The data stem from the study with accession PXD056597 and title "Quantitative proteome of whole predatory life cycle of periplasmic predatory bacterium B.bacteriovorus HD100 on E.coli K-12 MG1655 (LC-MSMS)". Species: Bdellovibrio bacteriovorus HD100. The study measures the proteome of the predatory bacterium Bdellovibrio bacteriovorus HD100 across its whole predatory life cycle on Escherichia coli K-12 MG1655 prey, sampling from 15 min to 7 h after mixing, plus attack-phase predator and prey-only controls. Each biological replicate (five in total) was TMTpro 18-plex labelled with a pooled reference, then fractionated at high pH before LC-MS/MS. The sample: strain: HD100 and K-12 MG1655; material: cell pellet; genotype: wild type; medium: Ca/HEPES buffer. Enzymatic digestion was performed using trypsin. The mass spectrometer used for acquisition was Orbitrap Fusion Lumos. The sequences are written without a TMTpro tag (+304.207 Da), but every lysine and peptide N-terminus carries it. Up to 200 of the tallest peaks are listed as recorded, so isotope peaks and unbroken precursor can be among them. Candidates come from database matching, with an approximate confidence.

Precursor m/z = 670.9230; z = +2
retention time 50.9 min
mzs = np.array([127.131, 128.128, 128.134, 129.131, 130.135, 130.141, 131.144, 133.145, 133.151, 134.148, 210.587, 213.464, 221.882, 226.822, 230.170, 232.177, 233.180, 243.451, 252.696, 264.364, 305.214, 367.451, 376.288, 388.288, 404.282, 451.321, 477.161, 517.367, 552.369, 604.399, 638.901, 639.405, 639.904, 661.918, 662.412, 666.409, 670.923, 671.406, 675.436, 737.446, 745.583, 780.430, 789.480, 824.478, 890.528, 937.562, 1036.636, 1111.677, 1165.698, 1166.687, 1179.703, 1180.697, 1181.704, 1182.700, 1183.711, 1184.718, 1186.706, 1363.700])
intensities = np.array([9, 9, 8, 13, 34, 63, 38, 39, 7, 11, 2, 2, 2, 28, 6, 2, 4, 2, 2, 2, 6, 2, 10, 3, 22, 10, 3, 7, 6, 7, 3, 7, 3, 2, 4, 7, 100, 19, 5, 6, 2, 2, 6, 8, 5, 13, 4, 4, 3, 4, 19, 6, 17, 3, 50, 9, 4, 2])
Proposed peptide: VLSANTK
Confidence: 99%
Mods: only the fixed ones
Chemical formula: C47[13C]14H107N11[15N]4O17
Share of listed intensity explained: 68%
Cleavages seen: 6 of 6
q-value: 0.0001
Protein match: DNA mismatch repair protein MutS (mutS, Q6MLQ3)
Residues: 483-489
Residues the ladder does not order: none
Marked peaks: precursor++ 670.923; tag reporter 130.141; tag reporter 133.145; tag reporter 131.144; tag reporter 130.135; b1+ 404.282; y6+ 937.562; tag reporter 129.131; tag reporter 134.148; y1+ 451.321; a1+ 376.288; tag reporter 128.128; tag reporter 127.131; tag reporter 128.134; y5+ 824.478; tag reporter 133.151; b2+ 517.367; b3+ 604.399; y3+ 666.409; tag ion 305.214; y2+ 552.369; b5+ 789.480; y4+ 737.446; b6+ 890.528; b4+ 675.436; precursor-NH3++ 662.412; precursor-H2O++ 661.918